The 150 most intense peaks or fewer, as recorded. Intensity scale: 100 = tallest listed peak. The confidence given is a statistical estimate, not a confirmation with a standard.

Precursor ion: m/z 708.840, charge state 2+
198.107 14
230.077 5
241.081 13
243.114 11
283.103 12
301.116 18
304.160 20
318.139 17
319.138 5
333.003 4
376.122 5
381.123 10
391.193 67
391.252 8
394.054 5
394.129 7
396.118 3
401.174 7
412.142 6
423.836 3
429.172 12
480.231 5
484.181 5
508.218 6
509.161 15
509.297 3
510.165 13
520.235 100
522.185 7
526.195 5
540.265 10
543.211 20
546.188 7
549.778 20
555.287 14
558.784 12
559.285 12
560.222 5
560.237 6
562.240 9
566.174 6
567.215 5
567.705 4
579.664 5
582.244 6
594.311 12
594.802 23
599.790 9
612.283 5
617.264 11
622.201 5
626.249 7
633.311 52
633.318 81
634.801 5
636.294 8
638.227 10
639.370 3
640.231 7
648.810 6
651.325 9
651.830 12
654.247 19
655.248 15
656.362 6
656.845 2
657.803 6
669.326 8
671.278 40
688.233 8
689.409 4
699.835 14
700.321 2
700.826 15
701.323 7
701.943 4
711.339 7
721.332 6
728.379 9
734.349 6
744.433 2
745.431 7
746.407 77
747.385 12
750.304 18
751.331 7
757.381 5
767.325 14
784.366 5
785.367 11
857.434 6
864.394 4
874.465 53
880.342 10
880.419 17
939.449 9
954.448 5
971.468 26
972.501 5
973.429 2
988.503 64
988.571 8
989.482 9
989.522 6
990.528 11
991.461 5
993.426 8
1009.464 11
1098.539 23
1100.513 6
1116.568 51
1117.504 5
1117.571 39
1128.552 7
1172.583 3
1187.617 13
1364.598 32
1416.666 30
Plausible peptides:
1) DNAQNQLLESER, high, 99%
PTMs: none
Explained intensity: 59%
Backbone bonds with an ion: 10 of 11
Order not shown by the fragments: E11-R12
Identified fragments:
b2: 230.077
b3-H2O: 283.103
b3: 301.116
y2: 304.160
y3: 391.193
b4-NH3: 412.142
b4: 429.172
y4: 520.235
b5-NH3: 526.195
b5: 543.211
y9-H2O^2: 549.778
y9^2: 558.784
y9^2 13C: 559.285
y10^2: 594.311
y5: 633.318
y11^2: 651.325
y11^2 13C: 651.830
b6-NH3: 654.247
b6-NH3 13C: 655.248
b6: 671.278
precursor-H2O^2: 699.835
precursor-NH3^2: 700.321
y6-H2O: 728.379
y6: 746.407
b7-NH3: 767.325
b7: 784.366
y7-NH3: 857.434
y7: 874.465
b8-NH3: 880.419
y8-NH3: 971.468
y8: 988.503
b9-NH3: 1009.464
y9-H2O: 1098.539
y9: 1116.568
y9 13C: 1117.571
y10: 1187.617
precursor: 1416.666

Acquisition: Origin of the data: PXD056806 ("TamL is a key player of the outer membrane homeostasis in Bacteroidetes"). organism=Flavobacterium johnsoniae. The digestion used trypsin. Measured on timsTOF Pro.